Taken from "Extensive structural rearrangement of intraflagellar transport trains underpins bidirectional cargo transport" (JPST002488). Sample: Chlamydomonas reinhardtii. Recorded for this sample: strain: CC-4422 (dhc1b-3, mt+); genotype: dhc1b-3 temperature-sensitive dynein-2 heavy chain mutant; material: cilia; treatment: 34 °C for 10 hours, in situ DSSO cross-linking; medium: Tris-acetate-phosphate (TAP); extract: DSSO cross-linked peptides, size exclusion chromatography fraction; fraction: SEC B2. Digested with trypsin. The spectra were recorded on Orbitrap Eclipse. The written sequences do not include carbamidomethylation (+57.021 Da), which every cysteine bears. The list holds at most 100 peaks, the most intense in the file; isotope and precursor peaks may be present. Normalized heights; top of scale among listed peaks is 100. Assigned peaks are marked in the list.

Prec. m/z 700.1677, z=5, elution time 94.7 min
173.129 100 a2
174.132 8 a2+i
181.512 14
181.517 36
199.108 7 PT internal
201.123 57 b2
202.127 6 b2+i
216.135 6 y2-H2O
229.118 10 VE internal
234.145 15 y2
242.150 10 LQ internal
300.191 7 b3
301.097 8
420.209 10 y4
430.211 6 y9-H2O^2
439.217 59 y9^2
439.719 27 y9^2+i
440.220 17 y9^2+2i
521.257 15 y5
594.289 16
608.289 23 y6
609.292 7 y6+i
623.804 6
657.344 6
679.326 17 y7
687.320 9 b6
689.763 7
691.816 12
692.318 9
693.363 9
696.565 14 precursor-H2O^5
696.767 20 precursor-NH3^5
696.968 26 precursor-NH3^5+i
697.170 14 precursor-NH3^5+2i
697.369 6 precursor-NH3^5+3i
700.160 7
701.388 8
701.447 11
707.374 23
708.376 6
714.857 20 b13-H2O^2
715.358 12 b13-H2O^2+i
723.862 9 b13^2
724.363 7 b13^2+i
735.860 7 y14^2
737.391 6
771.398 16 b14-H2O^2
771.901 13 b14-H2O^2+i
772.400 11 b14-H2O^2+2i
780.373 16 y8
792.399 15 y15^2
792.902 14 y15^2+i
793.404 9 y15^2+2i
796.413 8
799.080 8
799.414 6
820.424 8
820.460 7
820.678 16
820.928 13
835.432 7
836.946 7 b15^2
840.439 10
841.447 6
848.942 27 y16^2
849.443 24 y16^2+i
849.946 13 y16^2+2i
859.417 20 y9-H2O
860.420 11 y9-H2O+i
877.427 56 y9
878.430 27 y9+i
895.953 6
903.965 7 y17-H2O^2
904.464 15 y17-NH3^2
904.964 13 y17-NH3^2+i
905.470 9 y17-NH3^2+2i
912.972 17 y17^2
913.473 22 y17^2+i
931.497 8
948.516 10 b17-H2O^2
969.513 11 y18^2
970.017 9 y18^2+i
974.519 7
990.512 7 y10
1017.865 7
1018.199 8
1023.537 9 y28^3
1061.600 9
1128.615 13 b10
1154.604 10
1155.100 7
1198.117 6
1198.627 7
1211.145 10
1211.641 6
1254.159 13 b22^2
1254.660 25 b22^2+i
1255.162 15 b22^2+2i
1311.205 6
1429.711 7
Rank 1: TVVEEELSKICASILQLLDDHLIPTASTGESK
Posterior probability: 0.99
Chemical formula: C151H254N38O54S; Precursor error: +0.1 ppm; Explained intensity: 73%; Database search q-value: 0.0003; Species: Chlamydomonas reinhardtii; Measured neutral mass: 3495.802 Da; Residues whose order the peaks leave open: T1-V2, L7-I10, C11-S13, D19-L22, G29-E30, S31-K32